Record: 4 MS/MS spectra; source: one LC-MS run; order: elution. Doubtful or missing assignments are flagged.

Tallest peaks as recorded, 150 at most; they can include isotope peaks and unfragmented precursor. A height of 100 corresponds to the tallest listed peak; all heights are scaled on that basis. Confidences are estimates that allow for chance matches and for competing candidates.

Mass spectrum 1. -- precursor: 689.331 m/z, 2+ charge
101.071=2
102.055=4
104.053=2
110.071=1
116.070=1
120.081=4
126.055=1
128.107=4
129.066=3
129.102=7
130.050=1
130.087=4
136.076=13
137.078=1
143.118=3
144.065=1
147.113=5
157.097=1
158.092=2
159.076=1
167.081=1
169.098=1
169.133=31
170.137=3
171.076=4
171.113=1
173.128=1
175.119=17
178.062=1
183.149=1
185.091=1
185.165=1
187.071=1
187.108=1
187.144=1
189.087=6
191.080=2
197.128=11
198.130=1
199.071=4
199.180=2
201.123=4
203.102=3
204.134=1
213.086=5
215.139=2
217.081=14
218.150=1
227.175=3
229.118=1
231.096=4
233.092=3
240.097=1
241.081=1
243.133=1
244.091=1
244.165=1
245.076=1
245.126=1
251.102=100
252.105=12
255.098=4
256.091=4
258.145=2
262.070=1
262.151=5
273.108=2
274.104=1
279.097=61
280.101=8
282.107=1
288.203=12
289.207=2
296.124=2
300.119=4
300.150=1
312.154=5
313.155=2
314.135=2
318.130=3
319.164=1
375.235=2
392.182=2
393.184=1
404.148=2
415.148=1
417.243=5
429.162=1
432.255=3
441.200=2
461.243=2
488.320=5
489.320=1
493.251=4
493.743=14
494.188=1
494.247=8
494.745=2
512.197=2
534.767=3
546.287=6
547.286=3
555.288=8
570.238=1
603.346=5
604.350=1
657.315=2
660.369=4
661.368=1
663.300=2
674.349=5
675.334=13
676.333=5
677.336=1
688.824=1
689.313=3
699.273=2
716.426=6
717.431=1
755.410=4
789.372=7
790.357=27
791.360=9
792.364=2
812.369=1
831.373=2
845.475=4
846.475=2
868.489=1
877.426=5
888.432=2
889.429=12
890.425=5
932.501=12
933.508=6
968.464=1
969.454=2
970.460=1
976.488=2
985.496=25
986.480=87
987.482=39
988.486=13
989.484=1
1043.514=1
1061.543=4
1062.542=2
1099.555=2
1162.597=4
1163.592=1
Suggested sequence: DYIPVDQ[+0.9840]EELR (confidence 99%)
Explained intensity: 67%
Bond coverage: 9 of 10
Stretches of unproven order: D1-Y2
Ion assignments: 251.102 a2; 986.480 y8; 279.097 b2; 987.482 y8 iso1; 169.133 int(PV-CO); 790.357 y6; 175.119 y1; 493.743 y8++; 217.081 int(DQ[+0.9840]-CO); 988.486 y8 iso2; 136.076 imm Y; 675.334 y5; 252.105 a2 iso1; 288.203 y2; 889.429 y7; 197.128 int(PV); 791.360 y6 iso1; 494.247 y8++ iso1; 280.101 b2 iso1; 546.287 y4; 676.333 y5 iso1; 312.154 int(PVD); 417.243 y3; 890.425 y7 iso1; 102.055 imm E; 547.286 y4 iso1; 170.137 int(PV-CO) iso1; 158.092 y1-NH3; 657.315 y5-H2O; 289.207 y2 iso1; 1099.555 y9; 313.155 int(PVD) iso1; 441.200 int(PVDQ[+0.9840]); 969.454 y8-NH3; 792.364 y6 iso2; 392.182 b3; 494.745 y8++ iso2; 215.139 int(EL-CO); 245.076 int(DQ[+0.9840]); 968.464 y8-H2O; 570.238 int(PVDQ[+0.9840]E); 989.484 y8 iso3; 393.184 b3 iso1; 198.130 int(PV) iso1; 970.460 y8-NH3 iso1; 137.078 imm Y iso1; 243.133 int(EL); 677.336 y5 iso2

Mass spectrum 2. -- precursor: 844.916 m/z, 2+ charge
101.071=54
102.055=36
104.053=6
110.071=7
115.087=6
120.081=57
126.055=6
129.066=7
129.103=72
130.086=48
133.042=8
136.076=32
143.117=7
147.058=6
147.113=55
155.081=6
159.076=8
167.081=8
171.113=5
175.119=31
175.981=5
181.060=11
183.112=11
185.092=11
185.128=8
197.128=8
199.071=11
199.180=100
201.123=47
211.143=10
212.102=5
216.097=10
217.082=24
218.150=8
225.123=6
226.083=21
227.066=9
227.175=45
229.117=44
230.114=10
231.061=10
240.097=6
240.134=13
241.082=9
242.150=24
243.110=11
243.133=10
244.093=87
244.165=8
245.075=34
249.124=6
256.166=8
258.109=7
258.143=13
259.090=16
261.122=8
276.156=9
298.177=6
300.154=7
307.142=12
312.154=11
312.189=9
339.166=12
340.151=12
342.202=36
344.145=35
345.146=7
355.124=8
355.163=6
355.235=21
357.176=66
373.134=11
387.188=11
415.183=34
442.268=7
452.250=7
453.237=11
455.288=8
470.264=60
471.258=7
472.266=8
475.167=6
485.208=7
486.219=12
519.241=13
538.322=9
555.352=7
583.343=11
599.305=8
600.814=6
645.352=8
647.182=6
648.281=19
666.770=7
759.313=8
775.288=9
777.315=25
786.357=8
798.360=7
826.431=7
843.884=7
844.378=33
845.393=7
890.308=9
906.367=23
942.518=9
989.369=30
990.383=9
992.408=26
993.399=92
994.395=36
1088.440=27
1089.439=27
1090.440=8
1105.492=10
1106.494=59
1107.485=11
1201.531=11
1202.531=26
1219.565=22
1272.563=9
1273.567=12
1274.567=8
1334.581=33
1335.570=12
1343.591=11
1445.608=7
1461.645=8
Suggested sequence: LLQDLLSEEENQ[+0.9840]EK (confidence 65%); alternatively LLQDLLSEEEN[+0.9840]QEK (confidence 35%)
Ion assignments for the first candidate: 199.180 a2; 993.399 y8; 129.103 y1-H2O; 357.176 int(LQD); 470.264 b4; 1106.494 y9; 147.113 y1; 101.071 imm Q; 130.086 y1-NH3; 227.175 b2; 342.202 int(DLL); 102.055 imm E; 994.395 y8 iso1; 1334.581 y11; 1202.531 y10-NH3; 777.315 y6; 906.367 y7; 1219.565 y10; 355.235 b3; 648.281 y5; 519.241 y4; 258.143 y2-H2O; 453.237 b4-NH3; 387.188 y3-H2O; 373.134 int(EEN); 583.343 b5; 276.156 y2; 355.124 int(EEN-H2O); 759.313 y6-H2O; 1445.608 y12-NH3; 442.268 a4; 555.352 a5; 452.250 b4-H2O; 475.167 int(SEEE)

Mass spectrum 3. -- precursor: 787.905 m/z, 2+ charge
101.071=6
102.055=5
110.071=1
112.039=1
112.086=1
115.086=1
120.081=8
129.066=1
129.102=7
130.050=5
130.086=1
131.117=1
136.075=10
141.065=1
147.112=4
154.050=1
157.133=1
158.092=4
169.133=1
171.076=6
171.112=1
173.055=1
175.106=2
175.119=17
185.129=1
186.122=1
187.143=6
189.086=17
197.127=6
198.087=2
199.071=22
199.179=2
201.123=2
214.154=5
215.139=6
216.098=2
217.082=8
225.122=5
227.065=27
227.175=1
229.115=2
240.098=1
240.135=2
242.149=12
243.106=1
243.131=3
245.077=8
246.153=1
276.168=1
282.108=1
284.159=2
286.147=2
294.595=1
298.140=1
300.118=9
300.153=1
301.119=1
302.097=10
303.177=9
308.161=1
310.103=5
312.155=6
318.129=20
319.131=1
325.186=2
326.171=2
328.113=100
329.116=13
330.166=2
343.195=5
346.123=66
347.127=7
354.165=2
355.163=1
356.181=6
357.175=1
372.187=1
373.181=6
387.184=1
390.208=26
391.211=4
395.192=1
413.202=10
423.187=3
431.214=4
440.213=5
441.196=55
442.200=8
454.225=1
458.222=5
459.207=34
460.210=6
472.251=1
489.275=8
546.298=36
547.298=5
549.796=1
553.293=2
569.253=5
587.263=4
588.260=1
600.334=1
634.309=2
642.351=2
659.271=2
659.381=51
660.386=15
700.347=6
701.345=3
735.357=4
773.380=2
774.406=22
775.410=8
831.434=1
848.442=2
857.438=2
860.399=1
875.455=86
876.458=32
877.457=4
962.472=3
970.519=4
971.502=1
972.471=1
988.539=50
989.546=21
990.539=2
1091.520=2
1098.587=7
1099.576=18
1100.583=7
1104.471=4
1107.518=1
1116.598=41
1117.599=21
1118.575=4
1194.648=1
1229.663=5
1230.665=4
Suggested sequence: [+42.0106]-SDTLQITDLGVSGAR (confidence 99%)
Explained intensity: 82%
Bond coverage: 14 of 14
Stretches of unproven order: none
Ion assignments: 328.113 b3-H2O; 875.455 y9; 346.123 b3; 441.196 b4-H2O; 659.381 y7; 988.539 y10; 1116.598 y11; 546.298 y6; 459.207 b4; 876.458 y9 iso1; 227.065 b2-H2O; 390.208 y4; 774.406 y8; 989.546 y10 iso1; 1117.599 y11 iso1; 318.129 a3; 1099.576 y11-NH3; 175.119 y1; 660.386 y7 iso1; 329.116 b3-H2O iso1; 242.149 int(LQ); 303.177 y3; 245.077 b2; 442.200 b4-H2O iso1; 217.082 a2; 489.275 y5; 775.410 y8 iso1; 1100.583 y11-NH3 iso1; 1098.587 y11-H2O; 347.127 b3 iso1; 373.181 y4-NH3; 187.143 int(TL-CO); 215.139 int(TL); 101.071 imm Q; 700.347 b6; 197.127 int(TL-H2O); 460.210 b4 iso1; 312.155 int(DTL-H2O); 569.253 b5-H2O; 130.050 b1; 458.222 int(DTLQ); 214.154 int(LQ-CO); 343.195 int(TLQ); 547.298 y6 iso1; 102.055 a1; 587.263 b5; 158.092 y1-NH3; 391.211 y4 iso1; 877.457 y9 iso2; 970.519 y10-H2O; 431.214 a4; 701.345 b6 iso1; 229.115 int(DL); 286.147 y3-NH3; 201.123 int(DL-CO); 325.186 int(TLQ-H2O); 857.438 y9-H2O; 216.098 int(SGA); 198.087 int(SGA-H2O); 642.351 y7-NH3; 330.166 int(DTL); 549.796 y11-H2O++; 472.251 y5-NH3; 387.184 int(TDLG); 319.131 a3 iso1; 246.153 y2; 171.112 int(LG); 129.066 int(GA); 112.086 imm R-NH3

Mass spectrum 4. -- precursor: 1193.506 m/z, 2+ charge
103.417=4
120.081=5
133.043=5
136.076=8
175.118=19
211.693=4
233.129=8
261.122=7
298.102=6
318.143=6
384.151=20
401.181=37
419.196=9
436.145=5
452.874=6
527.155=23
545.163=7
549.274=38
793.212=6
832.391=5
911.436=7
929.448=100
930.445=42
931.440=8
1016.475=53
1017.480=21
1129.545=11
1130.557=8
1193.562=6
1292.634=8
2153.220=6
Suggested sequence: [-17.0265]-QADSC[+57.0215]PYGTMYLSPPADTSWR (confidence 90%)
Explained intensity: 75%
Bond coverage: 8 of 20
Stretches of unproven order: Q1-D3, S4-C5, P6-M10, Y11-L12, P15-D17, T18-W20
Ion assignments: 929.448 y8; 1016.475 y9; 930.445 y8 iso1; 549.274 y4; 527.155 b5-H2O; 1017.480 y9 iso1; 175.118 y1; 233.129 int(PY-CO); 136.076 imm Y; 931.440 y8 iso2; 1292.634 y11; 545.163 b5; 911.436 y8-H2O; 261.122 int(PY); 318.143 int(PYG); 298.102 b3; 832.391 y7; 133.043 imm C(cam)

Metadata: The sample was sourced from Homo sapiens. Sample conditions: run type: fraction series; material: post-mortem brain tissue; clinical group: dementia; fraction: ERLIC fraction 13. The protein sample was treated with trypsin for digestion. Precursors were fragmented using HCD.